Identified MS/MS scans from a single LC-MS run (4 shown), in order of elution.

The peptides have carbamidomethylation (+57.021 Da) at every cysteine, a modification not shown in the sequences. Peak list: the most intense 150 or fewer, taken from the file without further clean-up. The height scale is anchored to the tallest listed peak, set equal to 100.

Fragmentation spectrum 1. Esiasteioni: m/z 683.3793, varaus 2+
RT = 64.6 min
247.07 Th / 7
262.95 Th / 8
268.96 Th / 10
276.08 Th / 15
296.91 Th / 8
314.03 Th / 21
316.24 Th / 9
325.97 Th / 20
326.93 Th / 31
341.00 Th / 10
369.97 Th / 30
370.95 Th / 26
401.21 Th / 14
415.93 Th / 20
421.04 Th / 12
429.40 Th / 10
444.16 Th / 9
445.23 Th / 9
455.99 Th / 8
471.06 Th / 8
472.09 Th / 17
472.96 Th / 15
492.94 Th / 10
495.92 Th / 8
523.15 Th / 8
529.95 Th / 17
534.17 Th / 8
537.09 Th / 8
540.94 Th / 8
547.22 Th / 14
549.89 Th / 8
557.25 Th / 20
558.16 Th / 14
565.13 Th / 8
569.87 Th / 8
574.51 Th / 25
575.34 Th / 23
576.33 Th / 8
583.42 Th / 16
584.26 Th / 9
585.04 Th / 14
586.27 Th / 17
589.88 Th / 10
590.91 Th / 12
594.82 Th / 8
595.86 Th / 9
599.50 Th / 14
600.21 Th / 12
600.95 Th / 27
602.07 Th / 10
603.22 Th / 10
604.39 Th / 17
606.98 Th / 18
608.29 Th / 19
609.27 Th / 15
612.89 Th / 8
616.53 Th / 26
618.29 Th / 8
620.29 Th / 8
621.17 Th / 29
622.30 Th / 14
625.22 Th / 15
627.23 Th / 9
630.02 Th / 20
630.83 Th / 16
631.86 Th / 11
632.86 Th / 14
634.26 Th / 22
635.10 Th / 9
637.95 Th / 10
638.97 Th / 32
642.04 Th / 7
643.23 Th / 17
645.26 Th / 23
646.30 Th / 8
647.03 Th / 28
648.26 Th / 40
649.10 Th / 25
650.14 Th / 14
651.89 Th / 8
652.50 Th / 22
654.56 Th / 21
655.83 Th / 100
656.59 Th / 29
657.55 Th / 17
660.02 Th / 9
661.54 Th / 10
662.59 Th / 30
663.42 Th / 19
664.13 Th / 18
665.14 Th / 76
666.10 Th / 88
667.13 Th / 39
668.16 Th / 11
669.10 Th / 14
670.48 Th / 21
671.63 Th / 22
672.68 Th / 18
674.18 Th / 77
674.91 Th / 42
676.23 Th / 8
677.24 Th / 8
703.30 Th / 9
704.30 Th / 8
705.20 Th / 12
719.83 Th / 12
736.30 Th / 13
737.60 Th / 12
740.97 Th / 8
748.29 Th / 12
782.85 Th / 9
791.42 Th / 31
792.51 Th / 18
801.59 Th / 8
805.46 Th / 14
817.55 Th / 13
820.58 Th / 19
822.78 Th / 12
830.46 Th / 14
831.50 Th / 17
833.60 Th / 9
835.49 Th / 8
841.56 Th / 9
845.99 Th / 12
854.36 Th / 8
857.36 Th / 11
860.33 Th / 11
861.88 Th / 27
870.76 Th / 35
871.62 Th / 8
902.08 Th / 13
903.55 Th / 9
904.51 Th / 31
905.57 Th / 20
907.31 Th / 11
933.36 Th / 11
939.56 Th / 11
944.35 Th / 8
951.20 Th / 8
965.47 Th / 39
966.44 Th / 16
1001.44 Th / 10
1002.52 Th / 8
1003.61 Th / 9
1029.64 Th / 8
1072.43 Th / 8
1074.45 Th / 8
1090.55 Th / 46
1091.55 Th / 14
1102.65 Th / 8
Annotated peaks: 401.21 = y4, 791.42 = y7, 904.51 = y8, 1003.61 = y9, 1090.55 = y10, 276.08 = b2, 575.34 = b5, 965.47 = b8, 638.97 = b11++, 444.16 = b4-H2O, 557.25 = b5-H2O or y5, 674.18 = parent-H2O++, 576.33 = b5 M+1, 792.51 = y7 M+1, 905.57 = y8 M+1, 966.44 = b8 M+1, 1091.55 = y10 M+1
Top candidate: FQSVISFRPTLA
Est. probability: 0.98
Mass error: -0.9 ppm | Backbone bonds with an ion: 6 of 11 | Termini: one end was not made by the enzyme | Residues the ladder does not order: F1-Q2, S6-R8, P9-L11

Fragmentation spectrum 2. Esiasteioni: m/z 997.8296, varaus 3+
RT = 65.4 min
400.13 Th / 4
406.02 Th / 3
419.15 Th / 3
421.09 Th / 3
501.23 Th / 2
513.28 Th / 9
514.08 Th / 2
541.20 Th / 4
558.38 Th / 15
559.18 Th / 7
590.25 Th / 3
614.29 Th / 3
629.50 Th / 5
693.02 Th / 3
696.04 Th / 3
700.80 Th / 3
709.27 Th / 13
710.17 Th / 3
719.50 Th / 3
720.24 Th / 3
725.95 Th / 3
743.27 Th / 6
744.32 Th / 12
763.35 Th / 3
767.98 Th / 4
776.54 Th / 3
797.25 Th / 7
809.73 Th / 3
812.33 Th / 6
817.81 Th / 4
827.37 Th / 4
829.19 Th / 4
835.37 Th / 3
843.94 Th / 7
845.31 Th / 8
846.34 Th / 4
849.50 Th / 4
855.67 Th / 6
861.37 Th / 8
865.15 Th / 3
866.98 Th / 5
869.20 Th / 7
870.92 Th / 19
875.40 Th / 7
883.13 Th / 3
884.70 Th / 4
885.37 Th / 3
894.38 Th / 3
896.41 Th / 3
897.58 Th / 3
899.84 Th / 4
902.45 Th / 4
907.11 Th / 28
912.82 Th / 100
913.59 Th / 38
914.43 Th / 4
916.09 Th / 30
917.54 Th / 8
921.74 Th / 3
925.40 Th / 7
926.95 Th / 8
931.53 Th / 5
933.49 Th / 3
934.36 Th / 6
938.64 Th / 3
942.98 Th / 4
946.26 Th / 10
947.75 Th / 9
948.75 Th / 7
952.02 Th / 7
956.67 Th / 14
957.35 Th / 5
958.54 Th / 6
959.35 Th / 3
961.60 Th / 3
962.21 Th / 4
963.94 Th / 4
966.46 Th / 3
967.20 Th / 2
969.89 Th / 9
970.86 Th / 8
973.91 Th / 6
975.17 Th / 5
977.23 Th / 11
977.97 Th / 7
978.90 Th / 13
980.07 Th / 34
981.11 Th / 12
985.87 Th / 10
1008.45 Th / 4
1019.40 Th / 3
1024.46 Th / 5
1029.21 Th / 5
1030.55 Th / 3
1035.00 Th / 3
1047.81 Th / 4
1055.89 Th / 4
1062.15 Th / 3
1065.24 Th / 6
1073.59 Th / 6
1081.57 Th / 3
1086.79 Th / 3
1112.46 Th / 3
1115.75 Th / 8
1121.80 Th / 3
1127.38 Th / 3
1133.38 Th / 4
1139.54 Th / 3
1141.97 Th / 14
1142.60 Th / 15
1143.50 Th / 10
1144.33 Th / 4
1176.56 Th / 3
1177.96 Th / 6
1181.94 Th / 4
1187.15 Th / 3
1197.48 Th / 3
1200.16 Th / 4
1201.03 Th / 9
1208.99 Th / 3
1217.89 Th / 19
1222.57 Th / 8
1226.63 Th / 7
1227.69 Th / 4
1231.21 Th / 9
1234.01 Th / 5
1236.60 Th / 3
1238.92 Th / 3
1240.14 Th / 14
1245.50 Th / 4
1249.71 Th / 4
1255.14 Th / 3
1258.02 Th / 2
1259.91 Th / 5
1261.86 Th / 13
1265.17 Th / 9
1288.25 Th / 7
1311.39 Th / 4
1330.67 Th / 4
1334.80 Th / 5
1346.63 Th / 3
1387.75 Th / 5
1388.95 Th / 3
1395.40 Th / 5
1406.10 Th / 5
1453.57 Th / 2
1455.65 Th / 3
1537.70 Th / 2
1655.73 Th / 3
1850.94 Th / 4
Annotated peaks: 558.38 = y6, 744.32 = y8, 845.31 = y9, 946.26 = y10, 1176.56 = y12, 980.07 = y20++, 1141.97 = y23++, 1240.14 = y25++, 400.13 = b5, 513.28 = b6, 709.27 = b8, 934.36 = b10, 1217.89 = b25++, 870.92 = y18-H2O++, 1231.21 = y25-H2O++, 917.54 = b10-NH3, 1115.75 = b23-H2O++, 514.08 = b6 M+1, 710.17 = b8 M+1, 846.34 = y9 M+1
Top candidate: AAAADIPVPQVEATADPVVETTTDAPAGDAK
Est. probability: 0.99
Mass error: -1.7 ppm | Backbone bonds with an ion: 10 of 30 | Termini: one end was not made by the enzyme | Residues the ladder does not order: A1-D5, P7-V8, P9-Q10, E12-V19, E20-T21, D24-A25, P26-K31

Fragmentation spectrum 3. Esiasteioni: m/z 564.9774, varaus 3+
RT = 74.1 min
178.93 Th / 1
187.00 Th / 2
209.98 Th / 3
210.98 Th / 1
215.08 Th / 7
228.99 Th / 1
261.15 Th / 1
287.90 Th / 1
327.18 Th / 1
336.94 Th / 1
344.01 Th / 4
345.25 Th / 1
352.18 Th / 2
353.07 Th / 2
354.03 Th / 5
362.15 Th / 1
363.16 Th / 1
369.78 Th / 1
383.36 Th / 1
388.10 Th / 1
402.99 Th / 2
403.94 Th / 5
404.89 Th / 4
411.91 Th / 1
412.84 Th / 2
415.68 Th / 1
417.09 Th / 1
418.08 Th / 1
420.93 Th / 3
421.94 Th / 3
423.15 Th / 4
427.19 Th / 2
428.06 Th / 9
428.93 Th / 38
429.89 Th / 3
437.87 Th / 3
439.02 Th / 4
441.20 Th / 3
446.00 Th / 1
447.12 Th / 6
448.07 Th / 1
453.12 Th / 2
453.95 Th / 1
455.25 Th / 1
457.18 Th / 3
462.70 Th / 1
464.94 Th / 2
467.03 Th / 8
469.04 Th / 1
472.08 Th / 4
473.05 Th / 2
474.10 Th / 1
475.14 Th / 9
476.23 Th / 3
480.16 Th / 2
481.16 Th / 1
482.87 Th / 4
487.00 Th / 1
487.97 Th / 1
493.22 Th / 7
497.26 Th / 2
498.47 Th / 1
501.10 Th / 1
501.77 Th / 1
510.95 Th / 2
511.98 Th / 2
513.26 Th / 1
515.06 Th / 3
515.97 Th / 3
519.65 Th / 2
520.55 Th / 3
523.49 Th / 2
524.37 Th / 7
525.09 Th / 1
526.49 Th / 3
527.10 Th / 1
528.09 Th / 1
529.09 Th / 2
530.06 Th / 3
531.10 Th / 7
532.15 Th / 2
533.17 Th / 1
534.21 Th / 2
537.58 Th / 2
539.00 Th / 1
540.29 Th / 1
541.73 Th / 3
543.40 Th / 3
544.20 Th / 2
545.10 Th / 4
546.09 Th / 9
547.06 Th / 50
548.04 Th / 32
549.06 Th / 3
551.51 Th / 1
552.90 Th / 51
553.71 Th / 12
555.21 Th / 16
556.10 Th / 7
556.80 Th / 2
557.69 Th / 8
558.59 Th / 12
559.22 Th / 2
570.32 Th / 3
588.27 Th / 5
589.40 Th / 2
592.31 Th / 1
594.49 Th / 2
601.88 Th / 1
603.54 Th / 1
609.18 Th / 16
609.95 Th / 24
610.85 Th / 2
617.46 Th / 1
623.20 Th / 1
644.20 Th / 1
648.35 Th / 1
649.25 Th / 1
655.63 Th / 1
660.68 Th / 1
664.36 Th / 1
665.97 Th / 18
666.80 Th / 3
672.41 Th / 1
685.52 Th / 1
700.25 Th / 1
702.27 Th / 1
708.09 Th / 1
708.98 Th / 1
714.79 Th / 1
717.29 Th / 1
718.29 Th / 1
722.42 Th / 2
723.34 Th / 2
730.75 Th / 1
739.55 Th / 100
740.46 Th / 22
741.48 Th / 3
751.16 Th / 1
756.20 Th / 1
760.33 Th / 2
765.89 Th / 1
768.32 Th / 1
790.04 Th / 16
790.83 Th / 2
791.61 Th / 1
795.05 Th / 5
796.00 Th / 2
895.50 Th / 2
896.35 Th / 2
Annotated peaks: 441.20 = y3, 524.37 = y9++, 552.90 = y10++, 609.18 = y11++, 665.97 = y12++, 739.55 = y13++, 790.04 = y14++, 215.08 = b2, 475.14 = b4, 588.27 = b5, 428.93 = b8++, 570.32 = b5-H2O, 558.59 = parent-H2O+++, 476.23 = b4 M+1, 589.40 = b5 M+1
Top candidate: ITFLIGPDVSAHFFK as its M+1 isotope
Est. probability: 0.99
Backbone bonds with an ion: 8 of 14 | Residues the ladder does not order: P7-D8, V9-H12, F13-K15

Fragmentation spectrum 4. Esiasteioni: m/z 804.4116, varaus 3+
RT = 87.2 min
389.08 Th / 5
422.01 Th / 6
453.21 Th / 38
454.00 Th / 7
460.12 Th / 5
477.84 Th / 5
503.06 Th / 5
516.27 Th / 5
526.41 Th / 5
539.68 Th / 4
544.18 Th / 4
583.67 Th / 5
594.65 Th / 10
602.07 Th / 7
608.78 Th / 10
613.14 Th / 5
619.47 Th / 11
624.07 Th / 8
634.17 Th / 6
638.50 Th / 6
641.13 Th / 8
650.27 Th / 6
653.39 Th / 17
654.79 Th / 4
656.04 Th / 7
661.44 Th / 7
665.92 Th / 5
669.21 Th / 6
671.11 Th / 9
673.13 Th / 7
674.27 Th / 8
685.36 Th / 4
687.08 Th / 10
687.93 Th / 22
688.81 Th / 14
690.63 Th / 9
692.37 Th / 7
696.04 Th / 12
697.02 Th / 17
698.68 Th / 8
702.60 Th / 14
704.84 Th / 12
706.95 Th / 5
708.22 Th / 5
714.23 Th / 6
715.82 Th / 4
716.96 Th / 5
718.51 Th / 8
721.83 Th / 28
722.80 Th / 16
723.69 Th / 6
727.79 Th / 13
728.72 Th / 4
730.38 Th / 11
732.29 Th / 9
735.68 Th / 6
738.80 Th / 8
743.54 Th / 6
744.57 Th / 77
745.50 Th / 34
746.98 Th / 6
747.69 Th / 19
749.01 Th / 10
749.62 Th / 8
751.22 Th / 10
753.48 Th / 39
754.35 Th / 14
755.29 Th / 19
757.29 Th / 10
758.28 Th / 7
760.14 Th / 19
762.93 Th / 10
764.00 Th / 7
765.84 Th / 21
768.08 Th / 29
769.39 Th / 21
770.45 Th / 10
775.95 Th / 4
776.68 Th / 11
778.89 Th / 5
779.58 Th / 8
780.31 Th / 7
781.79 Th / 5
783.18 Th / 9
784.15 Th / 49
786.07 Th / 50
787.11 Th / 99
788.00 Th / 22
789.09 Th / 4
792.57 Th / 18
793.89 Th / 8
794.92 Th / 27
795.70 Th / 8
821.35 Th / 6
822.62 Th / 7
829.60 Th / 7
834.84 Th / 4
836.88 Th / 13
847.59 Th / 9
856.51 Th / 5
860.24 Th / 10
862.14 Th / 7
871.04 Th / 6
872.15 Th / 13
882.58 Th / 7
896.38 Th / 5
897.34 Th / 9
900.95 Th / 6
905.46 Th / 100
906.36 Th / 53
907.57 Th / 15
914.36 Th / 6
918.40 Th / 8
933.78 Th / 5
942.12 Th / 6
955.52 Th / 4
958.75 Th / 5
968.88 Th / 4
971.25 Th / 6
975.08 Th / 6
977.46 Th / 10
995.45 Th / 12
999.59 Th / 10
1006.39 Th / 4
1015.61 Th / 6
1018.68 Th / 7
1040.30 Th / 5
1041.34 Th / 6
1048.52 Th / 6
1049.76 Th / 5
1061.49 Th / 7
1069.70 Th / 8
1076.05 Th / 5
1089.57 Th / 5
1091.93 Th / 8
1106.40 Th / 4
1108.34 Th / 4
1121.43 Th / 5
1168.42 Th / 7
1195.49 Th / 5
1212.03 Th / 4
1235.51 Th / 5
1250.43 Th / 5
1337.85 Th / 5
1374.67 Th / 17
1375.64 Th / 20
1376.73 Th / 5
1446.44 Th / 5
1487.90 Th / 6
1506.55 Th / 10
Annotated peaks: 905.46 = y8, 453.21 = y8++, 1018.68 = y9, 1091.93 = y20++, 544.18 = b5, 653.39 = b12++, 697.02 = b13++, 753.48 = b14++, 787.11 = y15-H2O++, 1374.67 = b13-H2O, 687.93 = b13-H2O++, 744.57 = b14-H2O++, 906.36 = y8 M+1
Top candidate: IDSVEFETLTLGSLPPTFQGMK as its M+1 isotope
Est. probability: 0.90
Backbone bonds with an ion: 5 of 21 | Residues the ladder does not order: I1-D2, S3-E5, F6-G12, P15-K22

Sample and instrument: Only two runs are present: one labelled as a control and one labelled 'PDSSalt', probably a salt treatment or a different sample type. The digest was prepared with trypsin. Which fragmentation method? CID. MS2 resolution: low (0.5 m/z tolerance).